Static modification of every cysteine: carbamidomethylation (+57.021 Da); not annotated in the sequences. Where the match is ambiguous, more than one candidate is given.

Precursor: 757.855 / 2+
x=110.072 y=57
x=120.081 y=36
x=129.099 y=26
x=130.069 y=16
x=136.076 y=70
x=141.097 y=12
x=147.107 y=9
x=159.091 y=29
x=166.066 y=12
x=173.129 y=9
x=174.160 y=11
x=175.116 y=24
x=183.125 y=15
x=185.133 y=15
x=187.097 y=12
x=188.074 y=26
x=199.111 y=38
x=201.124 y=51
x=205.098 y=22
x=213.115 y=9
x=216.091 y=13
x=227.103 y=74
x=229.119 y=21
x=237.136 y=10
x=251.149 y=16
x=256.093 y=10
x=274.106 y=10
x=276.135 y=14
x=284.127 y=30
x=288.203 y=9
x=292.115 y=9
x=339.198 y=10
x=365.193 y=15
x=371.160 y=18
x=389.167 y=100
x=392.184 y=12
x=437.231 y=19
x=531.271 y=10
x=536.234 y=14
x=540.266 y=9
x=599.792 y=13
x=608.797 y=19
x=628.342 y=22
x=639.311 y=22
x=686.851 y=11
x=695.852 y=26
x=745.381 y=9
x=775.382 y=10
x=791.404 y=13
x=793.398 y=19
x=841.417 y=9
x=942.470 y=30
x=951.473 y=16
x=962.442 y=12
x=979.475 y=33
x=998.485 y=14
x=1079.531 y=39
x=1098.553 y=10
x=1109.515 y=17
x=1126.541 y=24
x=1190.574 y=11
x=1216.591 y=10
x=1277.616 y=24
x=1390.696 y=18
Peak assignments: 292.12 y3 | 389.17 y4 | 536.23 y5 | 251.15 b2 | 365.19 b3 | 793.40 b7 | 979.48 b8 | 1126.54 b9 | 274.11 y3-18 | 371.16 y4-18 | 775.38 b7-18 | 962.44 b8-17 | 1109.52 b9-17 | 951.47 a8 | 1098.55 a9 | 284.13 int PEG | 110.07 immonium H | 120.08 immonium F | 159.09 immonium W
Putative peptide: LHNLNSNWFPEGS, probability 0.99
Formula: C68H95N19O21 | Monoisotopic mass: 1513.6950 Da | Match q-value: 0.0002 | From protein: Alpha-amylase 1A (AMY1A, P0DUB6) | Residues: 229-241 | Organism: Homo sapiens | Measured neutral mass: 1513.695 Da | Cleavage: one end was not made by the enzyme | Stretches of unproven order: L1-H2, L4-N7, E11-S13

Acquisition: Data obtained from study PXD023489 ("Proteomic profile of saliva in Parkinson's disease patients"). Sampled organism(s): Homo sapiens. Digestion: trypsin. Mass spectrometer used: Q Exactive.